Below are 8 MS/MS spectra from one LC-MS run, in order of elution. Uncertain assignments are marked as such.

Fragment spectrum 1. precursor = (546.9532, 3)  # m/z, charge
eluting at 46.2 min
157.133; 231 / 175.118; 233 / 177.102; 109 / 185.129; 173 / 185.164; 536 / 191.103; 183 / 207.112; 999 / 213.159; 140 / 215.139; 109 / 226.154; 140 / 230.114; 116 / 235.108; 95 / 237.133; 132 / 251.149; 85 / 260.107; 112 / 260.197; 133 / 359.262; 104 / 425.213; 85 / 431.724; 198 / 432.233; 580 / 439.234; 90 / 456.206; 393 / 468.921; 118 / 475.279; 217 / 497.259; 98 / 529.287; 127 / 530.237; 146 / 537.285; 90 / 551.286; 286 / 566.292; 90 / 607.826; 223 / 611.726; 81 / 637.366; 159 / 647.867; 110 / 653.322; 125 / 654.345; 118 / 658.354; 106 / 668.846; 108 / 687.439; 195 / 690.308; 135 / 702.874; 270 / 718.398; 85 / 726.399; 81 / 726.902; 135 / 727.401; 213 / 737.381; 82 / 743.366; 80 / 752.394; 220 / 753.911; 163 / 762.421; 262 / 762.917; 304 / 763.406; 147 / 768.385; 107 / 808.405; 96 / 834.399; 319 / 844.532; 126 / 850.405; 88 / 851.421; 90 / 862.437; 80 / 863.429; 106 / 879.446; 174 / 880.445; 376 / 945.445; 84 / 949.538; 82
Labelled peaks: 191.10 y2 +TA; 637.37 y6; 949.54 y9 +PSK; 475.28 y9^2+; 654.35 y12^2+ +KDD; 702.87 y13^2+ +P; 468.92 y13^3+; 235.11 b2 +SF; 690.31 b6; 207.11 a2; 456.21 int(PKDD)
Peptide matches:
- SFPKDDPSKPVHLTA (0.50)

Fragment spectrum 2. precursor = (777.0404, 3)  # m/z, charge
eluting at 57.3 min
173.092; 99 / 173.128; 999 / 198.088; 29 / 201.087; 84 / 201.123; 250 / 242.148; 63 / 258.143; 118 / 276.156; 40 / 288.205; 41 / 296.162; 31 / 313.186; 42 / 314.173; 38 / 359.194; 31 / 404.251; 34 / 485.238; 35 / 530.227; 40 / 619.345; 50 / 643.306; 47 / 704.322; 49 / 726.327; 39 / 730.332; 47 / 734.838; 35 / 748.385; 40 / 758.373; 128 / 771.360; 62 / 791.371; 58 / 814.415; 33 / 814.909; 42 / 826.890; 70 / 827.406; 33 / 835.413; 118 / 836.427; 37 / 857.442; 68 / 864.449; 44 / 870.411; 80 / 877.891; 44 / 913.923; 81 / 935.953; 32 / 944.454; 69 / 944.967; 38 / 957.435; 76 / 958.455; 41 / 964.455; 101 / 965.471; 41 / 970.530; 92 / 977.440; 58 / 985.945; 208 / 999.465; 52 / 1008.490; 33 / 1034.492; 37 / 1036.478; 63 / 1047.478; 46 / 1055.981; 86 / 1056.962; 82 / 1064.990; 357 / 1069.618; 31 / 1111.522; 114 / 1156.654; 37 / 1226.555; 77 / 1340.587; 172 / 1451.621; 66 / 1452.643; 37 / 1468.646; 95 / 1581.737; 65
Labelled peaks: 758.37 y8; 857.44 y9 +V; 970.53 y10 +L; 1069.62 y11 +V; 1156.65 y12 +S; 814.91 y16^2+; 864.45 y17^2+ +V; 944.45 y18^2+ +C(cam); 1008.49 y19^2+ +Q; 201.09 b2 +EA; 314.17 b3 +I; 258.14 y3-NH3; 748.39 y15-H2O^2+; 935.95 y18-NH3^2+; 999.47 y19-H2O^2+; 296.16 b3-H2O; 173.09 a2; 771.36 precursor-NH3^3+
Peptide matches:
- EAIQC(cam)VDN(deam)NQSVLVSAHTSAGK (0.35)
- EAIQC(cam)VDNN(deam)QSVLVSAHTSAGK (0.35)
- EAIQC(cam)VDNNQ(deam)SVLVSAHTSAGK (0.15)

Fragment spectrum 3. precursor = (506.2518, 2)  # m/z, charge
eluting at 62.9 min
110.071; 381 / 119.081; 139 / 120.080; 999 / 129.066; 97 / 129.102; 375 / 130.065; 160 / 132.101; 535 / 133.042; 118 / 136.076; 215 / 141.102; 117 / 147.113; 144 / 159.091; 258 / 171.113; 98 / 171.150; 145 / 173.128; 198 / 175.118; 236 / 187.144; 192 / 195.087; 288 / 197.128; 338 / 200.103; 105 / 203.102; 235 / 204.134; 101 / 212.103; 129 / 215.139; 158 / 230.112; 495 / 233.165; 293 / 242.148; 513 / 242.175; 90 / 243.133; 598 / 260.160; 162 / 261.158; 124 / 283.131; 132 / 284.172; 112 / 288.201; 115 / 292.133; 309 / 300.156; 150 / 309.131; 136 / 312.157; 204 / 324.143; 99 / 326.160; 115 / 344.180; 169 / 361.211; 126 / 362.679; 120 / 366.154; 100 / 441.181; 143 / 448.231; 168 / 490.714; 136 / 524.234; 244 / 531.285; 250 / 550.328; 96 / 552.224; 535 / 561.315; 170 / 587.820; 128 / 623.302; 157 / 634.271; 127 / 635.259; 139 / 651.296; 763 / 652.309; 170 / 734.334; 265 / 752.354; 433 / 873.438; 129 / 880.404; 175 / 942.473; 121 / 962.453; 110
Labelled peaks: 132.10 y1 +I; 260.16 y2 +Q; 361.21 y3 +T; 195.09 b2 +GH; 309.13 b3 +N; 366.15 b4 +G; 552.22 b5 +W; 651.30 b6 +V; 752.35 b7 +T; 880.40 b8 +Q; 242.15 y2-H2O; 243.13 y2-NH3; 344.18 y3-NH3; 634.27 b6-NH3; 734.33 b7-H2O; 524.23 a5; 623.30 a6; 110.07 imm. H; 159.09 imm. W
Peptide matches:
- GHNGWVTQI (0.99)
Calculated monoisotopic mass: 1010.4934 Da | Precursor mass error: -4.3 ppm | Residues the ladder does not order: G1-H2

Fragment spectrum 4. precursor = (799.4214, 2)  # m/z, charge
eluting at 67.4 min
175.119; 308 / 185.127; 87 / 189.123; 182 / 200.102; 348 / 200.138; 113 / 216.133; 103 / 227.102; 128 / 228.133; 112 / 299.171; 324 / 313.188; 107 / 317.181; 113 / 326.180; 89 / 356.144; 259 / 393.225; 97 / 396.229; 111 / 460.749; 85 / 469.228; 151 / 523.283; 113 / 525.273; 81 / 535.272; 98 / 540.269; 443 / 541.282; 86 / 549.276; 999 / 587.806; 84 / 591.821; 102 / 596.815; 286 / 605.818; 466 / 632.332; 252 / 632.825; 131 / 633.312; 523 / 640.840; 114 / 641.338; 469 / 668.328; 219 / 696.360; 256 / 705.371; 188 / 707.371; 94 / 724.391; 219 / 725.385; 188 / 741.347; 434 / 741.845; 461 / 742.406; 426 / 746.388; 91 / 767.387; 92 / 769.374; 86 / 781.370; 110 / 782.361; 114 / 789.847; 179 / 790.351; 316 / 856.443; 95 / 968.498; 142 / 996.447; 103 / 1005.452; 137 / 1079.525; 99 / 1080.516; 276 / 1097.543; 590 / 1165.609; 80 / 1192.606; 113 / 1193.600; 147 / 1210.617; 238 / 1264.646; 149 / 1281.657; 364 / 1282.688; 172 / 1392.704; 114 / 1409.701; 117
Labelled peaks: 189.12 y2 +VA; 317.18 y3 +Q; 856.44 y8; 742.41 b7; 968.50 b9 +PE; 1097.54 b10 +E; 549.28 b10^2+; 1210.62 b11 +I; 605.82 b11^2+; 1281.66 b12 +A; 641.34 b12^2+; 1409.70 b13 +Q; 705.37 b13^2+; 299.17 y3-H2O; 326.18 b3-H2O; 523.28 b5-NH3; 724.39 b7-H2O; 725.39 b7-NH3; 1079.53 b10-H2O; 1080.52 b10-NH3; 540.27 b10-H2O^2+; 1192.61 b11-H2O; 1193.60 b11-NH3; 596.82 b11-H2O^2+; 1264.65 b12-NH3; 632.33 b12-H2O^2+; 632.83 b12-NH3^2+; 1392.70 b13-NH3; 696.36 b13-H2O^2+; 746.39 b14-NH3^2+; 185.13 int(IA); 200.10 int(AQ); 200.14 int(QV-CO); 216.13 int(SK); 227.10 int(PE); 228.13 int(QV); 313.19 int(SKP); 356.14 int(PEE); 469.23 int(PEEI)
Peptide matches:
- QSKPVTTPEEIAQVA (0.90)
Calculated monoisotopic mass: 1596.8359 Da | Precursor mass error: -4.8 ppm | Residues the ladder does not order: Q1-T7, P8-E9, V14-A15

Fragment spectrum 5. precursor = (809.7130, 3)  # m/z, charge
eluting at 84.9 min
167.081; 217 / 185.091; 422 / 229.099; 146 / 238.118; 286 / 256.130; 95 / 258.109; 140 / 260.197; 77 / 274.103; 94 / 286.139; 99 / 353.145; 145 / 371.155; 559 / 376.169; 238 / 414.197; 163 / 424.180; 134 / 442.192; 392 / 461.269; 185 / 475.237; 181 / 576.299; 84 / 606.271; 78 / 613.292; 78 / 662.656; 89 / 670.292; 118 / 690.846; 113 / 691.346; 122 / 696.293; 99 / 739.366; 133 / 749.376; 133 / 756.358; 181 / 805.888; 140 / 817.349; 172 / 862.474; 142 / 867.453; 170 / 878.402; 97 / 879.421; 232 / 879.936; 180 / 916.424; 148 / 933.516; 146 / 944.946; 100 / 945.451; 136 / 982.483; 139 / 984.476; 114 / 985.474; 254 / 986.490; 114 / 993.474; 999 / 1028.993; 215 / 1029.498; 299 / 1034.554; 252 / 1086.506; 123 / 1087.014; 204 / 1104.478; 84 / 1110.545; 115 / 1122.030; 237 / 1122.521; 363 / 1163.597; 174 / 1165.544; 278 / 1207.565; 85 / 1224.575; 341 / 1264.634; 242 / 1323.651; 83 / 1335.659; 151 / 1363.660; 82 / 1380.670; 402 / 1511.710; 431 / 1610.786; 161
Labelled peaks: 260.20 y2 +LK; 461.27 y4 +NS; 576.30 y5 +D; 739.37 y6 +Y; 867.45 y7 +K; 982.48 y8 +D; 1110.55 y9 +Q; 1224.58 y10 +N; 1323.65 y11 +V; 1380.67 y12 +G; 690.85 y12^2+; 1511.71 y13 +M; 756.36 y13^2+; 1610.79 y14 +V; 805.89 y14^2+; 879.42 y15^2+ +F; 944.95 y16^2+ +M; 993.47 y17^2+ +P; 1028.99 y18^2+ +A; 1086.51 y19^2+ +D; 1122.03 y20^2+ +A; 1165.54 y21^2+ +S; 185.09 b2 +PS; 256.13 b3 +A; 371.16 b4 +D; 442.19 b5 +A; 670.29 b7 +PM; 817.35 b8 +F; 916.42 b9 +V; 1104.48 b11 +MG; 1207.57 y10-NH3; 1363.66 y12-NH3; 984.48 y17-H2O^2+; 167.08 b2-H2O; 238.12 b3-H2O; 353.15 b4-H2O; 424.18 b5-H2O; 414.20 a5; 229.10 int(PM); 258.11 int(ADA); 274.10 int(SAD); 376.17 int(PMF); 475.24 int(PMFV); 691.35 y12^2+ isotope; 945.45 y16^2+ isotope; 1029.50 y18^2+ isotope; 1087.01 y19^2+ isotope
Peptide matches:
- PSADAPMFVMGVNQDKYDNSLK (0.99)
Calculated monoisotopic mass: 2426.1246 Da | Precursor mass error: -3.1 ppm | Residues the ladder does not order: N19-S20, L21-K22

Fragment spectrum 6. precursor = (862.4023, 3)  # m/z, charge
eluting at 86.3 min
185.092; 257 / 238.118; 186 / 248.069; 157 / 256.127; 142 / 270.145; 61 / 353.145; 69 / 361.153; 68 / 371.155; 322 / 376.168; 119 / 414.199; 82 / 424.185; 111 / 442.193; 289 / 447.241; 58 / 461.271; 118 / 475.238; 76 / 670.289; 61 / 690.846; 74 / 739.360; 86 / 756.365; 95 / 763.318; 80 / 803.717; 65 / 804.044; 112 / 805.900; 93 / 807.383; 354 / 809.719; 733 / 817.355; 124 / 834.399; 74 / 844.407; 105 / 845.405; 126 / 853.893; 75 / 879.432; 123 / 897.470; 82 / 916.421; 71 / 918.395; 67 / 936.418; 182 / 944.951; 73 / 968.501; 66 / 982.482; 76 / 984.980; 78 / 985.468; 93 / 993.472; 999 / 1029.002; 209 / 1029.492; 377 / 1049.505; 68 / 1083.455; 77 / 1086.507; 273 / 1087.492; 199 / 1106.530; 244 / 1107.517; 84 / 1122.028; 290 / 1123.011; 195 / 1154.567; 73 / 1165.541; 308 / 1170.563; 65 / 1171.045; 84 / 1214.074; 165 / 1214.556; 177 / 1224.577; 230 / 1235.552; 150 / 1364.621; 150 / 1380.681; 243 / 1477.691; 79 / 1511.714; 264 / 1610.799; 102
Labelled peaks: 461.27 y4; 739.36 y6 +YD; 982.48 y8 +DK; 1224.58 y10 +NQ; 1380.68 y12 +GV; 690.85 y12^2+; 1511.71 y13 +M; 756.37 y13^2+; 1610.80 y14 +V; 805.90 y14^2+; 879.43 y15^2+ +F; 944.95 y16^2+ +M; 993.47 y17^2+ +P; 1029.00 y18^2+ +A; 1086.51 y19^2+ +D; 1122.03 y20^2+ +A; 1165.54 y21^2+ +S; 1214.07 y22^2+ +P; 809.72 y22^3+; 256.13 b3 +SAP; 414.20 b5 +SA; 984.98 y17-NH3^2+; 238.12 b3-H2O; 185.09 int(PS); 371.16 int(PSAD); 376.17 int(PMF); 442.19 int(PSADA); 475.24 int(PMFV)
Peptide matches:
- SAPSADAPMFVMGVNQDKYDNSLK (0.99)
Calculated monoisotopic mass: 2584.1938 Da | Precursor mass error: -3.4 ppm | Residues the ladder does not order: S1-A2, G13-V14, N15-Q16, D17-K18, Y19-D20, N21-K24

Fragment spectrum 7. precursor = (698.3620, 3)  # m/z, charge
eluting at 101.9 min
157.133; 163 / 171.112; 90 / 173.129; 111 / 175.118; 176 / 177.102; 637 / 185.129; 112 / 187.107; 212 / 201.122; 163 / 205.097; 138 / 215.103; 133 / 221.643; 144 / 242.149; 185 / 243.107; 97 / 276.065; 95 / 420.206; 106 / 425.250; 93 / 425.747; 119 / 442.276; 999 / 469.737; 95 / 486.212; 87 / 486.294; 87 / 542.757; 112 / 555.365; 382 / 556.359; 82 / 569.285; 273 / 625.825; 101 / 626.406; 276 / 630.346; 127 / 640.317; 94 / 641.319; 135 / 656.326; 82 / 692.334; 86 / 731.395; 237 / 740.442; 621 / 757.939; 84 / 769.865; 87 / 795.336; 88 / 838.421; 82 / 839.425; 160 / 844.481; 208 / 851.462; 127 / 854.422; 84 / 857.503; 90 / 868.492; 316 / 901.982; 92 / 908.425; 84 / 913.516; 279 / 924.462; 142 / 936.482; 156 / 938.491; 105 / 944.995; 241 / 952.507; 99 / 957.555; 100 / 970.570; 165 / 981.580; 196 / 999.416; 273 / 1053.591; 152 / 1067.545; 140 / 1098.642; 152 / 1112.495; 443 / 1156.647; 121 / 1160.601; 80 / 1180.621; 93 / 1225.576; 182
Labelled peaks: 175.12 y1 +R; 442.28 y4 +PAV; 221.64 y4^2+; 555.37 y5 +L; 626.41 y6 +A; 740.44 y7 +N; 868.49 y8 +Q; 981.58 y9 +L; 945.00 y17^2+; 205.10 b2 +GF; 999.42 b9; 1112.50 b10 +L; 1225.58 b11 +L; 769.87 b14^2+ +QNA; 425.25 y4-NH3; 851.46 y8-NH3; 936.48 y17-NH3^2+; 177.10 a2; 157.13 int(AL-CO); 171.11 int(AV); 185.13 int(AL); 242.15 int(LQ); 243.11 int(QN)
Peptide matches:
- GFDDEANHLLLQNALPAVR (0.99)
Calculated monoisotopic mass: 2092.0702 Da | Precursor mass error: -2.9 ppm | Residues the ladder does not order: G1-F2, D3-L9, P16-V18

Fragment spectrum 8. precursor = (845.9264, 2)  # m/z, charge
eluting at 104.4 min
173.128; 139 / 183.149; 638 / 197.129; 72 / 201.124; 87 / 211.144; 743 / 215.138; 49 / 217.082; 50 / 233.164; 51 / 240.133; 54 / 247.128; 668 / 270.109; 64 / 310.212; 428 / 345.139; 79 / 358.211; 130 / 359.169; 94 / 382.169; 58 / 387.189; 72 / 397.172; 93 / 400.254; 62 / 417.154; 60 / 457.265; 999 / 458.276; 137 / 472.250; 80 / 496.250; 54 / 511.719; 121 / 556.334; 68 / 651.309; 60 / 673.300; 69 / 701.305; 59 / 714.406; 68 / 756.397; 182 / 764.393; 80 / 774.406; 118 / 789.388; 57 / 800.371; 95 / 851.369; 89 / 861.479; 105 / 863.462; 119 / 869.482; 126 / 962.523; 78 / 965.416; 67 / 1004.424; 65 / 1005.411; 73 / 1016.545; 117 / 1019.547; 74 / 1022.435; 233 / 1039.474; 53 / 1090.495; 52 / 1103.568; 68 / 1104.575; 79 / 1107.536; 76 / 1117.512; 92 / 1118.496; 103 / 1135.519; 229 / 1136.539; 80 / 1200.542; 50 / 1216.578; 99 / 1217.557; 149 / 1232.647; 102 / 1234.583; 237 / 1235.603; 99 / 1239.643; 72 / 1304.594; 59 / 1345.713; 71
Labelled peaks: 247.13 y2 +VE; 457.27 y4 +PI; 556.33 y5 +V; 851.37 b7; 965.42 b8 +N; 1022.44 b9 +G; 1135.52 b10 +I; 1234.58 b11 +V; 1004.42 b9-H2O; 1005.41 b9-NH3; 1117.51 b10-H2O; 1118.50 b10-NH3; 1216.58 b11-H2O; 1217.56 b11-NH3; 310.21 int(IVP); 417.15 int(C(cam)QQ)
Peptide matches:
- YASIC(cam)QQNGIVPIVE (0.90)
Calculated monoisotopic mass: 1689.8396 Da | Precursor mass error: -0.8 ppm | Residues the ladder does not order: Y1-Q7, P12-I13, V14-E15

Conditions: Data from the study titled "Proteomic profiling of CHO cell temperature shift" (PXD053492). The sample analysed here came from Cricetulus griseus. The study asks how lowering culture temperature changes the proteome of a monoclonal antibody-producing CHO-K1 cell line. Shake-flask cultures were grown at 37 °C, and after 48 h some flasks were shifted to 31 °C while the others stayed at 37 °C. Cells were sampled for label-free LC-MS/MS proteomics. Conditions of this sample: strain: CHO-K1 (monoclonal antibody producing); material: cells; medium: SFM-II; treatment: temperature shift to 31 °C. The digestion used trypsin. Peptides were fragmented with HCD and the spectra were recorded on Orbitrap Eclipse.